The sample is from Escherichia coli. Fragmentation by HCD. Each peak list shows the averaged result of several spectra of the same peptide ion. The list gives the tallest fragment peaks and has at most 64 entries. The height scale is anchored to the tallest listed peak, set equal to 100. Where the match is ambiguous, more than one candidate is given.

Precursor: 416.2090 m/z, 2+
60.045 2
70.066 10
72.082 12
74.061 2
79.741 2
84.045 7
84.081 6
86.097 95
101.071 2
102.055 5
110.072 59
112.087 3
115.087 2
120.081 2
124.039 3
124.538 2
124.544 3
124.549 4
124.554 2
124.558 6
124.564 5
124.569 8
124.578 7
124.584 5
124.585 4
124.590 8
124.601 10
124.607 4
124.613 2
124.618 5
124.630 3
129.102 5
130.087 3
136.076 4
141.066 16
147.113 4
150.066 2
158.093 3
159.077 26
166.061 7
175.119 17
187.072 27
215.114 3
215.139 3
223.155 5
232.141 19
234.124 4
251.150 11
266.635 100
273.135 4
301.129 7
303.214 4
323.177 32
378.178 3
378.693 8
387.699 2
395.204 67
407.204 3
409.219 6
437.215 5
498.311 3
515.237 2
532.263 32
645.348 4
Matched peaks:
m/z 175.119: y1 +R
m/z 232.141: y2 +G
m/z 395.204: y3 +Y
m/z 532.263: y4 +H
m/z 266.635: y4²⁺
m/z 645.348: y5 +I
m/z 323.177: y5²⁺
m/z 387.699: y6²⁺ +E
m/z 187.072: b2 +GE
m/z 437.215: b4 +IH
m/z 158.093: y1-NH3
m/z 215.114: y2-NH3
m/z 378.178: y3-NH3
m/z 515.237: y4-NH3
m/z 378.693: y6-H2O²⁺
m/z 159.077: a2
m/z 409.219: a4
m/z 407.204: prec-H2O²⁺
m/z 223.155: int IH-CO
m/z 251.150: int IH
m/z 273.135: int HY-CO
m/z 301.129: int HY
m/z 84.045: immonium E-H2O
m/z 86.097: immonium L/I
m/z 102.055: immonium E
m/z 110.072: immonium H
m/z 112.087: immonium R-NH3
m/z 136.076: immonium Y
Top candidate: GEIHYGR 0.99
Modified residues: none
Chemical formula: C36H54N12O11
Explained intensity: 77%
Cleavages seen: 6 of 6
Protein: 2,3,4,5-tetrahydropyridine-2,6-dicarboxylate N-succinyltransferase (dapD, P0A9D8)
Order not fixed by the main ion series: none